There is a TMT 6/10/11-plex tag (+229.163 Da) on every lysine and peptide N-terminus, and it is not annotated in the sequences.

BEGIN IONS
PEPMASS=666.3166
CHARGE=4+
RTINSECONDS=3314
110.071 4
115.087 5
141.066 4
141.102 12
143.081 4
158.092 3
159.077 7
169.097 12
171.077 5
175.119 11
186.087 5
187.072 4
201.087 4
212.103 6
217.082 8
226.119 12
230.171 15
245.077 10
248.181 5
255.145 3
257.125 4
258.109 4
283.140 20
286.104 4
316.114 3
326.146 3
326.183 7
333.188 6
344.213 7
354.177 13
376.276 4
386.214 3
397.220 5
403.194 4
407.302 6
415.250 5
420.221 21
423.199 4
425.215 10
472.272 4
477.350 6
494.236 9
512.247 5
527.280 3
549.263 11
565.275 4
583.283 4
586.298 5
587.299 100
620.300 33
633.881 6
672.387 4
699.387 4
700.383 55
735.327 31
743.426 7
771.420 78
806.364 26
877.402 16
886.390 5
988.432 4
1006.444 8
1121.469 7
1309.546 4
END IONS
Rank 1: NAGDLAPAGGAASASTDEAADAESGTR - very high
PTMs: only the fixed ones
Chemical formula: C103[13C]4H173N32[15N]O46
Theoretical neutral mass: 2661.2317 Da
Share of listed intensity explained: 85%
Bond coverage: 17 of 26
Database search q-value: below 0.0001
Organism: Homo sapiens
Order not fixed by the main ion series: P7-A14, S15-T16, G25-T26
Annotation: int(AA-28) at 115.087 | int(AS-18) at 141.066 | int(AP-28) at 141.102 | int(AA) at 143.081 | y1-17 at 158.092 | int(AS) at 159.077 | int(AP) at 169.097 | y1 at 175.119 | int(AGG) at 186.087 | int(AD) at 187.072 | int(EA) at 201.087 | int(TD) at 217.082 | int(PAG) at 226.119 | intact tag at 230.171 | int(DE) at 245.077 | int(AGGA) at 257.125 | int(AAD) at 258.109 | int(PAGG) at 283.140 | int(DEA) at 316.114 | y3 at 333.188 | b1 at 344.213 | int(PAGGA) at 354.177 | y4-17 at 403.194 | b2 at 415.250 | y4 at 420.221 | int(PAGGAA) at 425.215 | b3 at 472.272 | y5 at 549.263 | b4 at 587.299 | y6 at 620.300 | a5 at 672.387 | b5 at 700.383 | y7 at 735.327 | a6 at 743.426 | b6 at 771.420 | y8 at 806.364 | y9 at 877.402 | y10-18 at 988.432 | y10 at 1006.444 | y11 at 1121.469 | y13 at 1309.546

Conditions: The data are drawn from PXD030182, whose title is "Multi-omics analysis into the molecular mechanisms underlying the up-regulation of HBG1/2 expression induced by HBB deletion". Organism of origin: Homo sapiens. Sample details: strain: HUDEP2; material: cells; mixed conditions: wild type and HBB knockout. Digest: trypsin. Fragmentation by HCD; spectra measured on LTQ Orbitrap.